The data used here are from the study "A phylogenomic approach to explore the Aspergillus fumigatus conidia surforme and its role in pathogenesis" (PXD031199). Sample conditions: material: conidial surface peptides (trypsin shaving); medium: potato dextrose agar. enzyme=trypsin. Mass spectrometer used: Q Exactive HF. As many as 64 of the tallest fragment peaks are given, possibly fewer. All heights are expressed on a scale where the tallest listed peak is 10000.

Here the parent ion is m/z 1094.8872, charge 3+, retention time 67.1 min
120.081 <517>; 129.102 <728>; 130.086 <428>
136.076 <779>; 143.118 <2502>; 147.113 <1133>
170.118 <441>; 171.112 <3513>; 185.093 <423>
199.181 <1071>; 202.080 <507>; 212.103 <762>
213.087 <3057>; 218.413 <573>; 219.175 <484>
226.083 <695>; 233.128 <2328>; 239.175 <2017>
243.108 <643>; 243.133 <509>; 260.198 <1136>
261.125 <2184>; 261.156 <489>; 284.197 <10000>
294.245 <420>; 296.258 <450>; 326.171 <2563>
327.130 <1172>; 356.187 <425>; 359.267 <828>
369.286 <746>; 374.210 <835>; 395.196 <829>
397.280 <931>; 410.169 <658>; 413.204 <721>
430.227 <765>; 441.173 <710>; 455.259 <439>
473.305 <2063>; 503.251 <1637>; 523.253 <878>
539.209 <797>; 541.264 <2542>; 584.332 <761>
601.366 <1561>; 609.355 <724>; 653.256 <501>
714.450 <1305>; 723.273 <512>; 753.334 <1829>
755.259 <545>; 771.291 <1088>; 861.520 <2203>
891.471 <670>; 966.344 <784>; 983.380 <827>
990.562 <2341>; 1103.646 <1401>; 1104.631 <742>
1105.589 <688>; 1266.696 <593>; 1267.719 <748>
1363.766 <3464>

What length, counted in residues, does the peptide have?
Length: 29 residues.

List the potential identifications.
GLLIPDLSQPDPNDNSNEPYLEFLQNVLK, 99%

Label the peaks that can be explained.
y1 = 147.113; y2 = 260.198; y3 = 359.267; y4 = 473.305; y5 = 601.366; y6 = 714.450; y7 = 861.520; y8 = 990.562; y9 = 1103.646; y10 = 1266.696; y11 = 1363.766; b2 = 171.112; b3 = 284.197; b4 = 397.280; b6 = 609.355; y1-H2O = 129.102; y1-NH3 = 130.086; y5-NH3 = 584.332; a2 = 143.118; a4 = 369.286; internal-PD-CO = 185.093; internal-NS = 202.080; internal-PN = 212.103; internal-PD = 213.087; internal-PY-CO = 233.128; internal-QN = 243.108; internal-LE = 243.133; internal-PY = 261.125; internal-IPD = 326.171; internal-DPN = 327.130; internal-PYL = 374.210; internal-PDLS = 413.204; internal-PNDN = 441.173; internal-LQNV = 455.259; internal-EPYL = 503.251; internal-PDPND = 539.209; internal-PDLSQ = 541.264; internal-PDPNDN = 653.256; imm(F) = 120.081; imm(Y) = 136.076

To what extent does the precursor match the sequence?
The m/z calculates to 1094.8891, so the error is -1.8 ppm.

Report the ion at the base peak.
The ion at m/z 284.197 is b3, corresponding to the first 3 residues (GLL), charge 1+.